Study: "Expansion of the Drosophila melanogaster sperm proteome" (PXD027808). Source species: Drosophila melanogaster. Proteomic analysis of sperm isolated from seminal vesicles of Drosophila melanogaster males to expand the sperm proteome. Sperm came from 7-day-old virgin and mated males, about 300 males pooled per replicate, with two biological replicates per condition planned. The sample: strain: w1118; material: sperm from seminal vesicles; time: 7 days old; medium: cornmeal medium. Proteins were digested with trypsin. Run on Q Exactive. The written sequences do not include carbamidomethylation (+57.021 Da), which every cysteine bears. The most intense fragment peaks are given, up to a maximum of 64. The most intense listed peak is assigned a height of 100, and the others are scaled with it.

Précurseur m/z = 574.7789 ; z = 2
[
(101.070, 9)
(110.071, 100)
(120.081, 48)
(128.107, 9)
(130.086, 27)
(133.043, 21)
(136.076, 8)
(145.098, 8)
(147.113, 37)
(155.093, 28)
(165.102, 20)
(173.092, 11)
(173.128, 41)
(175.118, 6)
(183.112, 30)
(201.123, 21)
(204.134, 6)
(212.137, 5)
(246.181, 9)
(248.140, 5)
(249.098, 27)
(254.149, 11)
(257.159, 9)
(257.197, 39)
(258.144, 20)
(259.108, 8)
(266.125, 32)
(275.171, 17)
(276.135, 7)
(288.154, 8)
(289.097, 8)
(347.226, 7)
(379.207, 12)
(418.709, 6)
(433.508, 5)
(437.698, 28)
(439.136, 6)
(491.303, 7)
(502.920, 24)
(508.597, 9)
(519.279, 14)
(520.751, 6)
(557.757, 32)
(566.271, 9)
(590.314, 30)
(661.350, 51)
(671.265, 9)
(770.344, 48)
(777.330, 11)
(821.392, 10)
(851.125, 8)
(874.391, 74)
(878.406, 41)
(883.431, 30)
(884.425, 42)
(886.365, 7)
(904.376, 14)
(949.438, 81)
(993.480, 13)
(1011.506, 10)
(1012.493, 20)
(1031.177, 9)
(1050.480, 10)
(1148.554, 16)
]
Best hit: HQIYCNSVK
Assignment confidence: 98%
Chemical formula: C49H77N15O15S | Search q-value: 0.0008 | From protein: Caldesmon-related protein (Crtp, Q9U484) | Taxon: Drosophila melanogaster | Neutral mass: 1147.543 Da
Assigned peaks:
immonium Q	101.07
immonium H	110.07
y1-NH3	130.09
immonium C(cam)	133.04
immonium Y	136.08
y1	147.11
y2	246.18
b2-NH3	249.10
b2	266.13
b3	379.21
parent-NH3++	566.27
y6	770.34
y7	883.43
y8-H2O	993.48
y8	1011.51
parent	1148.55